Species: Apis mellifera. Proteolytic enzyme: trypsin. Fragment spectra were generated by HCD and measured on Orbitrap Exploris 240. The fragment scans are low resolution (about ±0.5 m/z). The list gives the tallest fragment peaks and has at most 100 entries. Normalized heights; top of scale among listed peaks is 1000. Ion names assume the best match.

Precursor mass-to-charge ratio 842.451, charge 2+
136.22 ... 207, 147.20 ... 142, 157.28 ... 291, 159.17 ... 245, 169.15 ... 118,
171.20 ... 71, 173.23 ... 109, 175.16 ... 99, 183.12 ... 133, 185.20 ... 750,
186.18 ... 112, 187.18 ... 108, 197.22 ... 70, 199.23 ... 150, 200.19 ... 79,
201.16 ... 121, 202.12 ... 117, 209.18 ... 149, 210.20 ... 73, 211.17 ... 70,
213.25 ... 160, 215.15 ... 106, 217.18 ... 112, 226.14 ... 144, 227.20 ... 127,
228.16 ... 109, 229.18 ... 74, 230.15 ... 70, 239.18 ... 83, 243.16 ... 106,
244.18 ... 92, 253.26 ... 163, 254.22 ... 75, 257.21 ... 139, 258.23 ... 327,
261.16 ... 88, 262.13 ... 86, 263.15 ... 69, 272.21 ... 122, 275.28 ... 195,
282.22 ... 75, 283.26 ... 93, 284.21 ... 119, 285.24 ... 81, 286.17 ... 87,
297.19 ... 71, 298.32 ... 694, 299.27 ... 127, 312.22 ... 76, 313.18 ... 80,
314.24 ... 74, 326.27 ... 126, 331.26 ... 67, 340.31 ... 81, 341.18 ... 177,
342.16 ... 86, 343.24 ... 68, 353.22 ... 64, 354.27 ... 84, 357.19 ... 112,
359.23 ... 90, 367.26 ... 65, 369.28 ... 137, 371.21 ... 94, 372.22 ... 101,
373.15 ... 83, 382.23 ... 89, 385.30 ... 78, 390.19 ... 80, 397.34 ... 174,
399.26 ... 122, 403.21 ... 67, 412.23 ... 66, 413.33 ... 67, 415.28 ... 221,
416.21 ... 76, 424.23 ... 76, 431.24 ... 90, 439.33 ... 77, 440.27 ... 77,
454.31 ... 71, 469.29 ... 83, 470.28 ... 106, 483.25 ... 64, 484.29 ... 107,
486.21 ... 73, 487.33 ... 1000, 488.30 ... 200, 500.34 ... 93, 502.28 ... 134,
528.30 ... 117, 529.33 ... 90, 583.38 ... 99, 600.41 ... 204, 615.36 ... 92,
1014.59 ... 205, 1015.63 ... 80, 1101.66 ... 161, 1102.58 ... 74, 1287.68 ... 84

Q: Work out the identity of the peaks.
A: {"147.20": "y1 +K", "275.28": "y2 +Q", "390.19": "y3 +D", "487.33": "y4 +P", "600.41": "y5 +I", "1014.59": "y9", "1101.66": "y10 +S", "1287.68": "y11 +W", "185.20": "b2 +AL", "298.32": "b3 +L", "397.34": "b4 +V", "583.38": "b5 +W", "257.21": "y2-H2O", "258.23": "y2-NH3", "372.22": "y3-H2O", "469.29": "y4-H2O", "470.28": "y4-NH3", "157.28": "a2", "369.28": "a4", "159.17": "imm(W)", "488.30": "y4 iso1", "1015.63": "y9 iso1", "1102.58": "y10 iso1"}

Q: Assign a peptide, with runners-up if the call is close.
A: ALLVWSPTTDIPDQK
How sure: 99%